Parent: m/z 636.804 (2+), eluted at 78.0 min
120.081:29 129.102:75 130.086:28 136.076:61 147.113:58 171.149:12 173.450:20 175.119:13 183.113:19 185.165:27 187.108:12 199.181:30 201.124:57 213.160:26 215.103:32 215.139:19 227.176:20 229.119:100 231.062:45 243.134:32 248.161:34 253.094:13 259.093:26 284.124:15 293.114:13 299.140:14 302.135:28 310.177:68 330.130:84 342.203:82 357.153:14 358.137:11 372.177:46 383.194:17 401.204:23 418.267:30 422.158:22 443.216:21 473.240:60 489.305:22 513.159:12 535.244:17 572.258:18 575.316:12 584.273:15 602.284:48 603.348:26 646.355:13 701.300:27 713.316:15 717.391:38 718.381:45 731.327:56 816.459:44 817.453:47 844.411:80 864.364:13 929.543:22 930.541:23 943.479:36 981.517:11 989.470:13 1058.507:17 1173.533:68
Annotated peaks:
147.113  y1
310.177  y2
473.240  y3
602.284  y4
731.327  y5
844.411  y6
943.479  y7
1058.507  y8
1173.533  y9
215.103  b2
330.130  b3
129.102  y1-H2O
130.086  y1-NH3
584.273  y4-H2O
713.316  y5-H2O
187.108  a2
302.135  a3
342.203  int VLE
372.177  int LEE
422.158  int EEY
443.216  int N(deam)DVL
535.244  int LEEY
136.076  immonium Y
Peptide matches:
#1 VN(deam)DVLEEYYK, 0.99
Modifications: deamidation on N2; Formula: C58H85N11O21; Explained intensity: 50%; Bond coverage: 9 of 9; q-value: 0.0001; Source protein: Transcriptional regulator, MarR family (HMPREF0397_0330, D5RAU5); Protein's organism: Fusobacterium nucleatum; Neutral mass: 1271.593 Da; Order not fixed by the main ion series: none

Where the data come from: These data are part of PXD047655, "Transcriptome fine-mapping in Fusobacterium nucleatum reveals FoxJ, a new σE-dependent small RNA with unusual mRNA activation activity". Sample organism: Fusobacterium nucleatum subsp. nucleatum ATCC 23726. Sample conditions: strain: ATCC 23726; material: cells; genome: NZ_CP028109.1. Peptides were generated by digestion with trypsin. Instrument used: Orbitrap Fusion. Fragmentation used: HCD.